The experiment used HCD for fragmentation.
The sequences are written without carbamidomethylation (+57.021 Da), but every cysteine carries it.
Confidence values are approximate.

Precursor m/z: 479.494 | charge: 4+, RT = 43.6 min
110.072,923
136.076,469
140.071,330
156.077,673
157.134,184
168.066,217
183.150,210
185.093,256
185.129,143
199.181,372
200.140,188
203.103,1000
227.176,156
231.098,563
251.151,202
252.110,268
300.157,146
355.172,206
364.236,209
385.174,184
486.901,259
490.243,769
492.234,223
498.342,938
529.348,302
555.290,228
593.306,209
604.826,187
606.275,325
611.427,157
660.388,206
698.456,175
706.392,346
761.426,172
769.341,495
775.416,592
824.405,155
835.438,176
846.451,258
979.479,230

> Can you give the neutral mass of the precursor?
The m/z less the proton mass (1.00728), all multiplied by 4, is 1913.947 Da.

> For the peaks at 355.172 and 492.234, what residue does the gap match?
The two peaks differ by 137.062; this matches histidine (H), residue mass 137.059.

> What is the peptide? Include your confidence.
TEILHNIDPLYNHAQH
Probability: 0.99

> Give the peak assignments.
156.08,y1 +H
355.17,y3 +AQ
492.23,y4 +H
606.28,y5 +N
769.34,y6 +Y
385.17,y6(2+)
979.48,y8 +PL
490.24,y8(2+)
486.90,y12(3+)
231.10,b2 +TE
203.10,a2
199.18,int. IL-CO
227.18,int. IL
251.15,int. LH
252.11,int. HN
364.24,int. ILH
110.07,immonium H
136.08,immonium Y

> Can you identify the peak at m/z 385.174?
For m/z 385.174, the assignment is y6(2+): the last 6 residues (YNHAQH), charge 2+.